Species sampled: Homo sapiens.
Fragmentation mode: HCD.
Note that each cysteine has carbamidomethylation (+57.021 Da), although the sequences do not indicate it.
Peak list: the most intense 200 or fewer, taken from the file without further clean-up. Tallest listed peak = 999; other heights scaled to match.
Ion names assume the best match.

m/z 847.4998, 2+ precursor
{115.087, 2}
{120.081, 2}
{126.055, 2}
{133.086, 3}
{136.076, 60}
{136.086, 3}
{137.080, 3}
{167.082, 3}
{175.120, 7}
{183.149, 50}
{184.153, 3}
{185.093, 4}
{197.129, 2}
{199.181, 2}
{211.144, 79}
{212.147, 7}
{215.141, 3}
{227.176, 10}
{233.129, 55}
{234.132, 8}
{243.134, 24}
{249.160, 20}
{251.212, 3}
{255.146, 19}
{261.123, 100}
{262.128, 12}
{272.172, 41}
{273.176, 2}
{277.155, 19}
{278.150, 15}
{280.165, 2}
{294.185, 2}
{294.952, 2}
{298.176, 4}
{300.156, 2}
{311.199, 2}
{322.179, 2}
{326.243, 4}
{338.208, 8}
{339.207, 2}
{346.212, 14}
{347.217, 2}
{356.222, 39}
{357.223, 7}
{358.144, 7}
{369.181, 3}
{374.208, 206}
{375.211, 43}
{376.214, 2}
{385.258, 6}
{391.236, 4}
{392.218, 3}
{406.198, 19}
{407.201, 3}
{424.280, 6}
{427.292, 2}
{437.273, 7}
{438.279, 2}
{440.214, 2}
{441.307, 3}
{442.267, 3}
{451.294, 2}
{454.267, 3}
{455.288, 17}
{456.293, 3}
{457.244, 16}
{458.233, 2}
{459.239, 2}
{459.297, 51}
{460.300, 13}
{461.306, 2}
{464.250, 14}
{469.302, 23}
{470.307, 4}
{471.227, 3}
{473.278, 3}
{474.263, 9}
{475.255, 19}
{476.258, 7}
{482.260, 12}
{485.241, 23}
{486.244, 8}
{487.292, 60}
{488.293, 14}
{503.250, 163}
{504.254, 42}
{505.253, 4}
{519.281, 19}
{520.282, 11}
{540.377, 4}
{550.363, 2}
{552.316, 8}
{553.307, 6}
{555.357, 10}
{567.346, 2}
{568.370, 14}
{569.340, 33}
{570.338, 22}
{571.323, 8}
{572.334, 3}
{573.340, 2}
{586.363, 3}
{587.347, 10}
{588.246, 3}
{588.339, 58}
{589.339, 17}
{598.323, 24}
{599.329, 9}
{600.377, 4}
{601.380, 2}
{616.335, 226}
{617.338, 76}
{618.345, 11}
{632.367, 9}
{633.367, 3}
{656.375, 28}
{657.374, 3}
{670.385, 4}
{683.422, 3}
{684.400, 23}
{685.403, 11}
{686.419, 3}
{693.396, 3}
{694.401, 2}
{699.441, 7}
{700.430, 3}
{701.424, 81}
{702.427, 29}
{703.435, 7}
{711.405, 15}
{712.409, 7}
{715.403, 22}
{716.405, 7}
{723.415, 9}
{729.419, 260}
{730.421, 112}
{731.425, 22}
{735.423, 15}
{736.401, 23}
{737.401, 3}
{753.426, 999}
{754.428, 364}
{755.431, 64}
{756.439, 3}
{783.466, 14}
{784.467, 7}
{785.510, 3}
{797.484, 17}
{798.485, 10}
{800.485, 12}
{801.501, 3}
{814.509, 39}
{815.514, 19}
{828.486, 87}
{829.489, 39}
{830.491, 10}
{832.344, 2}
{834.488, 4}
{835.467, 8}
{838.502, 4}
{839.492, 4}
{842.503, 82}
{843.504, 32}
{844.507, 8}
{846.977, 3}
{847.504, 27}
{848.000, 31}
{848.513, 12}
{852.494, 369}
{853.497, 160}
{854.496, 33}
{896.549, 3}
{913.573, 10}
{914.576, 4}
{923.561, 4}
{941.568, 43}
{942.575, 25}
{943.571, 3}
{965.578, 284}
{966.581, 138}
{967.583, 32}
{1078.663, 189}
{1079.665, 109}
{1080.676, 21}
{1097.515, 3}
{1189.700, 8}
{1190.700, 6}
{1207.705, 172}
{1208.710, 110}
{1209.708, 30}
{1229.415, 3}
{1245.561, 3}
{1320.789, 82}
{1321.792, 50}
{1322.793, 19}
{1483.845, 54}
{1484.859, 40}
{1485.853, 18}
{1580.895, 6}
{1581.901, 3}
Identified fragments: 175.120 is y1, 272.172 is y2, 385.258 is y3, 569.340 is y5, 656.375 is y6, 753.426 is y7, 852.494 is y8, 965.578 is y9, 1078.663 is y10, 1207.705 is y11, 1320.789 is y12, 1483.845 is y13, 1580.895 is y14, 211.144 is b2, 374.208 is b3, 487.292 is b4, 616.335 is b5, 729.419 is b6, 842.503 is b7, 941.568 is b8, 255.146 is y2-NH3, 552.316 is y5-NH3, 736.401 is y7-NH3, 834.488 is y8-H2O, 835.467 is y8-NH3, 1189.700 is y11-H2O, 598.323 is b5-H2O, 711.405 is b6-H2O, 923.561 is b8-H2O, 183.149 is a2, 346.212 is a3, 459.297 is a4, 588.339 is a5, 701.424 is a6, 814.509 is a7, 913.573 is a8, 847.504 is precursor 2+, 167.082 is internal-PS-H2O, 185.093 is internal-PS, 197.129 is internal-VP, 199.181 is internal-LL-CO, 215.141 is internal-LE-CO, 227.176 is internal-LL, 233.129 is internal-PY-CO, 243.134 is internal-LE, 249.160 is internal-YL-CO, 261.123 is internal-PY, 277.155 is internal-YL, 280.165 is internal-PSL-H2O, 298.176 is internal-PSL, 326.243 is internal-LLV, 406.198 is internal-YLE, 455.288 is internal-ELLV, 469.302 is internal-LELL, 482.260 is internal-PSPSL, 503.250 is internal-PYLE, 519.281 is internal-YLEL, 136.076 is Y immonium, 137.080 is Y immonium isotope, 184.153 is a2 isotope, 212.147 is b2 isotope, 234.132 is internal-PY-CO isotope, 262.128 is internal-PY isotope, 273.176 is y2 isotope, 347.217 is a3 isotope, 375.211 is b3 isotope, 376.214 is b3 2nd isotope, 407.201 is internal-YLE isotope, 456.293 is internal-ELLV isotope, 460.300 is a4 isotope, 461.306 is a4 2nd isotope, 470.307 is internal-LELL isotope, 488.293 is b4 isotope, 504.254 is internal-PYLE isotope, 505.253 is internal-PYLE 2nd isotope, 520.282 is internal-YLEL isotope, 570.338 is y5 isotope, 589.339 is a5 isotope, 599.329 is b5-H2O isotope, 617.338 is b5 isotope, 618.345 is b5 2nd isotope, 657.374 is y6 isotope, 702.427 is a6 isotope, 703.435 is a6 2nd isotope, 712.409 is b6-H2O isotope, 730.421 is b6 isotope, 731.425 is b6 2nd isotope, 737.401 is y7-NH3 isotope, 754.428 is y7 isotope, 755.431 is y7 2nd isotope, 756.439 is y7 3rd isotope, 815.514 is a7 isotope, 843.504 is b7 isotope, 844.507 is b7 2nd isotope, 848.000 is precursor 2+ isotope, 853.497 is y8 isotope, 854.496 is y8 2nd isotope, 914.576 is a8 isotope, 942.575 is b8 isotope, 943.571 is b8 2nd isotope, 966.581 is y9 isotope, 967.583 is y9 2nd isotope, 1079.665 is y10 isotope, 1080.676 is y10 2nd isotope, 1190.700 is y11-H2O isotope, 1208.710 is y11 isotope, 1209.708 is y11 2nd isotope, 1321.792 is y12 isotope, 1322.793 is y12 2nd isotope, 1484.859 is y13 isotope, 1485.853 is y13 2nd isotope, 1581.901 is y14 isotope
Best hit: LPYLELLVPSPSLPR
Confidence: secure
Calculated monoisotopic mass: 1692.9814 Da | From protein: Doublecortin domain-containing protein 2B (DCDC2B, A2VCK2) | Protein positions: 208-222 | Taxon: Homo sapiens | Neutral mass: 1692.985 Da